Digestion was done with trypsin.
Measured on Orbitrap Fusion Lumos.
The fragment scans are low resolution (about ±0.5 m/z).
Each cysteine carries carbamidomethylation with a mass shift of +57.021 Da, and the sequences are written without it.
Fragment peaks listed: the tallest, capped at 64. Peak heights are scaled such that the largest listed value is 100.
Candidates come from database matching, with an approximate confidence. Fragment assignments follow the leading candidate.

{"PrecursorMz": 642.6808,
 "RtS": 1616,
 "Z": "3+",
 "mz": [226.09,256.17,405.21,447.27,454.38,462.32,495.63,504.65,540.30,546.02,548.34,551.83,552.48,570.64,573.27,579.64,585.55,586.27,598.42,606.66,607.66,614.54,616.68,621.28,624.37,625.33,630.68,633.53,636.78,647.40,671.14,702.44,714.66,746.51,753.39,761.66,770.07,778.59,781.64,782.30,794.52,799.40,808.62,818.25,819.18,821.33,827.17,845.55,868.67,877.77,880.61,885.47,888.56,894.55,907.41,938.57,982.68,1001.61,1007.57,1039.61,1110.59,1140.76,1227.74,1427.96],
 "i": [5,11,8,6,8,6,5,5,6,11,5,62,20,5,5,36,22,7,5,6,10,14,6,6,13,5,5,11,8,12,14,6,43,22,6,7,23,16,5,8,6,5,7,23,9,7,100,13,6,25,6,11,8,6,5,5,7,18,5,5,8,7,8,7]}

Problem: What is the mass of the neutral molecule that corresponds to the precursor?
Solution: Computed: 1925.021 Da. Method: (m/z − 1.00728) × 3.

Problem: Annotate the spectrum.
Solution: 827.17: y17++; 551.83: y17+++; 714.66: y15++; 579.64: y18-H2O+++; 877.77: y18++; 818.25: y17-H2O++; 585.55: y18+++; 746.51: y8+; 778.59: y16++; 614.54: y13++; 671.14: y14++; 845.55: y9+; 647.40: y7+; 256.17: b3-H2O+; 1227.74: y13+; 982.68: y10+; 1427.96: y15+; 586.27: b6+; 1140.76: y12+; 447.27: y5+; 548.34: y6+

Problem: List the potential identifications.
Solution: ATTPQSLSGTHVVVTAGATK - 99%